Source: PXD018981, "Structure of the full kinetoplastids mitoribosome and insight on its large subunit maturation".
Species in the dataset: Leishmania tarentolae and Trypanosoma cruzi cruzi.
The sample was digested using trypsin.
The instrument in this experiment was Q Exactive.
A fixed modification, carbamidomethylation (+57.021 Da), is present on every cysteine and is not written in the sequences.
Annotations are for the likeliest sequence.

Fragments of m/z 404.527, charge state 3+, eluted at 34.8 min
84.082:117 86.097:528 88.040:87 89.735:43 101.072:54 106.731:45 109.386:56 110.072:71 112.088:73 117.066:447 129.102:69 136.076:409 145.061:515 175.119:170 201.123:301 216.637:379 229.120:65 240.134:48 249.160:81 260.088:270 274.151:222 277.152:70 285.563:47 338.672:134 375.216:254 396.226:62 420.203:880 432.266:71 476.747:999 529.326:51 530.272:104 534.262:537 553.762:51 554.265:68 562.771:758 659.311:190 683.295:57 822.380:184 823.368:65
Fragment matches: 86.10 immonium L/I | 88.04 immonium D | 112.09 immonium R-NH3 | 117.07 a2 | 136.08 immonium Y | 145.06 b2 | 175.12 y1 | 201.12 int DI-CO | 216.64 y3 2+ | 229.12 int DI | 260.09 b3 | 274.15 y4 2+ | 338.67 y5 2+ | 420.20 y6 2+ | 432.27 y3 | 476.75 y7 2+ | 530.27 y4-NH3 | 534.26 y8 2+ | 553.76 y9-H2O 2+ | 554.27 y9-H2O 2+ 13C | 562.77 y9 2+ | 659.31 y5-NH3 | 822.38 y6-NH3
Candidates:
- SGDIYEDRTR | 0.99
Modifications: none | Elemental formula: C49H78N16O20 | Calculated monoisotopic mass: 1210.5578 Da | Matched intensity: 86% | Backbone bonds with an ion: 8 of 9 | Measured neutral mass: 1210.559 Da | Residues the ladder does not order: R8-T9